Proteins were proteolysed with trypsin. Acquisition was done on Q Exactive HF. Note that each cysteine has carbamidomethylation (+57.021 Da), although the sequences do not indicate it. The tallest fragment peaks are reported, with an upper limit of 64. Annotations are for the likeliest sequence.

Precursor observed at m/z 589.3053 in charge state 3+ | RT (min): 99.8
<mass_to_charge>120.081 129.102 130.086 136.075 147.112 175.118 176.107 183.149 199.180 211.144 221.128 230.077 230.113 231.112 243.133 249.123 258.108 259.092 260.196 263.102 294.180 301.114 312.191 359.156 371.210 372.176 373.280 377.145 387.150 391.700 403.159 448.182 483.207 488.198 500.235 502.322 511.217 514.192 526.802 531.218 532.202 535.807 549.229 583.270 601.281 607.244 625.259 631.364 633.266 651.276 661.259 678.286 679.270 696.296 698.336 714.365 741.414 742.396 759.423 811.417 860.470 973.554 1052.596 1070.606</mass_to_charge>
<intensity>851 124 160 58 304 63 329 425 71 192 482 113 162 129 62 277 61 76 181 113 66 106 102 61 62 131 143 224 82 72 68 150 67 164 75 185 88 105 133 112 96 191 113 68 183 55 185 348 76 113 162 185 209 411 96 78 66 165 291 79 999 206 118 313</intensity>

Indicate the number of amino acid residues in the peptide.
The peptide is 15 residues long.

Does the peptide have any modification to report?
No.

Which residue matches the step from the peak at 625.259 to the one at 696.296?
The residue mass of alanine (A) is 71.037, which matches the gap of 71.037.

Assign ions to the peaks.
y7 860.47
imm(F) 120.08
a2 221.13
int PI-CO 183.15
b6 696.30
y5 631.36
y9 1070.61
y1 147.11
y6 759.42
b2 249.12
int FDN 377.15
b6-NH3 679.27
y8 973.55
int PI 211.14
y9^2 535.81
b6-H2O 678.29
b5 625.26
y4 502.32
y2 260.20
y6-NH3 742.40
int TQEE 488.20
int TQ 230.11
y1-NH3 130.09
int FDNA 448.18
y3 373.28
y9-H2O^2 526.80
int EEL 372.18
b2-H2O 231.11
y1-H2O 129.10
y9-H2O 1052.60
int FD 263.10
int DN 230.08
int DNA 301.11
int PIT 312.19
int PITQEE 698.34
b4 511.22
int QEE 387.15
int EE 259.09
int QEEL 500.24
y6-H2O 741.41
int PIT-H2O 294.18
y6-H2O^2 371.21
int EL 243.13
int TQE 359.16
int QE 258.11
b5-H2O 607.24

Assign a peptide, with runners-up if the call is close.
FTFDNAPITQEELIK (0.99)